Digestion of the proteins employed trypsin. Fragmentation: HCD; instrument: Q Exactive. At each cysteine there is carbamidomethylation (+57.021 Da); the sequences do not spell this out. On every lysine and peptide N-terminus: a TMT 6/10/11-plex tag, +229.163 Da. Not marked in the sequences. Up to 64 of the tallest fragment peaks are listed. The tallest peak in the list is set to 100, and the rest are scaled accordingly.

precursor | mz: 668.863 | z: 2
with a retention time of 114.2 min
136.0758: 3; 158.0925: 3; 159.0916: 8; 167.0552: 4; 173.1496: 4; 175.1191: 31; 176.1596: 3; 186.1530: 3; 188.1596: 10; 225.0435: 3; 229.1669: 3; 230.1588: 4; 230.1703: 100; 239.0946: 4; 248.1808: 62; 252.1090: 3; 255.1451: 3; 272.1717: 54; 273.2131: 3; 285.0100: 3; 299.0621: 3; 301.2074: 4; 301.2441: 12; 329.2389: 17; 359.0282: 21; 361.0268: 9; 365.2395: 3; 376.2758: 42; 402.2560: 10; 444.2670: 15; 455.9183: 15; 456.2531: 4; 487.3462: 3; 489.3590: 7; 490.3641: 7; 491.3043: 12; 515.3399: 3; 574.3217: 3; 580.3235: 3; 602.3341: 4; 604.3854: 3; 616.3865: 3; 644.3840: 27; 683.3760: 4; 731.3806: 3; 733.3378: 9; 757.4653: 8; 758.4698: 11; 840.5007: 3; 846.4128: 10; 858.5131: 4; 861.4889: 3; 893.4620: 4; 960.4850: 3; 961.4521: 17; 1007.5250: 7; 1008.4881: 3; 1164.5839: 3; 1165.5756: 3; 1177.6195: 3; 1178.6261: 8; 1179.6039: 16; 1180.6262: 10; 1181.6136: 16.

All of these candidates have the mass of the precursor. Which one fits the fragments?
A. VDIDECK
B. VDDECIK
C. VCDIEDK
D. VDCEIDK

D (VDCEIDK). Matched b and y ion counts: 6 for A, 7 for B, 6 for C and 9 for D.

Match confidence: 0.95
Peak labels: 230.1703 [whole tag], 301.2441 [a1], 329.2389 [b1], 376.2758 [y1], 444.2670 [b2], 491.3043 [y2], 604.3854 [y3], 733.3378 [b4], 893.4620 [y5], 961.4521 [b6], 1008.4881 [y6]